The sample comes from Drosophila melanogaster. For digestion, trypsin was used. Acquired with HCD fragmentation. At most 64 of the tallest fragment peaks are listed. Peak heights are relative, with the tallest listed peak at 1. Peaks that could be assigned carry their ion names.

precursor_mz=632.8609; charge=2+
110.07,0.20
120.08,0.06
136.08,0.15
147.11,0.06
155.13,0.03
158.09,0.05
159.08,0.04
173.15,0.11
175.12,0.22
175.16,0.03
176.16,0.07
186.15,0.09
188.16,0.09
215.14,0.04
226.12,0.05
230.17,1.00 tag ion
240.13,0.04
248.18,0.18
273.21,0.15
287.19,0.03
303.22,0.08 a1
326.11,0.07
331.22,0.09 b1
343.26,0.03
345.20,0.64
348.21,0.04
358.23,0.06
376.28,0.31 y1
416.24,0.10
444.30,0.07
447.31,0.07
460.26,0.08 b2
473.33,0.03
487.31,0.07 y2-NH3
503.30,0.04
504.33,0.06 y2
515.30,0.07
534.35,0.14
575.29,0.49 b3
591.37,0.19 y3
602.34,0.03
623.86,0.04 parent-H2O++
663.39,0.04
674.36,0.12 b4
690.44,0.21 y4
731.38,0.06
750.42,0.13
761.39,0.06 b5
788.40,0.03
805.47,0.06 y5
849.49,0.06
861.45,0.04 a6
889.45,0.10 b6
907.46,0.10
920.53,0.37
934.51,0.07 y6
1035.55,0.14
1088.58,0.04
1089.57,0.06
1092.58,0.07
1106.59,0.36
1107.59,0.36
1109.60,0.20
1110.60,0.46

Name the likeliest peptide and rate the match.
[TMT6plex]-TEDVSQK[TMT6plex]
Confidence: 0.99